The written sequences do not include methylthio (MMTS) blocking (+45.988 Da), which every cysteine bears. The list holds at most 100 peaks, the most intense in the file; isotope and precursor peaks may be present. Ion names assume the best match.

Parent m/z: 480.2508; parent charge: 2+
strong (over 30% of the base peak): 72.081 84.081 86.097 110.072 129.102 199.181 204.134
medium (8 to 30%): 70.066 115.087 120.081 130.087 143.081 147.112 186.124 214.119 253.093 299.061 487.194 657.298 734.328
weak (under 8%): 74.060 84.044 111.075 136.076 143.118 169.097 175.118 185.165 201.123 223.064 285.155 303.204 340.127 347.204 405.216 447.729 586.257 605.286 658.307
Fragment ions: 147.112 y1 +K, 204.134 y2 +G, 303.204 y3 +V, 253.093 b2 +HD, 340.127 b3 +S, 487.194 b4 +F, 586.257 b5 +V, 657.298 b6 +A, 129.102 y1-H2O, 130.087 y1-NH3, 186.124 y2-H2O, 405.216 SFVA internal, 72.081 immonium V, 84.081 immonium K-NH3, 110.072 immonium H, 120.081 immonium F, 111.075 immonium H isotope, 658.307 b6 isotope
Best match: HDSFVAVGK
Certainty: very high
Close rivals: none found
Molecular formula: C43H66N12O13; Intensity explained: 62%; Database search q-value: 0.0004; Protein: Telomere-associated protein RIF1 (RIF1, Q5UIP0); Taxon: Homo sapiens; Peptide ends: one end was not made by the enzyme

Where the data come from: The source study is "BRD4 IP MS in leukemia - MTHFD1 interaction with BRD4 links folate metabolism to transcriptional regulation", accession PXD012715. The origin of the sample is Homo sapiens. Conditions of this sample: material: nuclear extract of leukemia cells; treatment: anti-BRD4 pull-down; extract: BRD4 immunopurification, on-bead digest. Proteins were subjected to digestion with trypsin. Spectra from Q Exactive, fragmentation method HCD.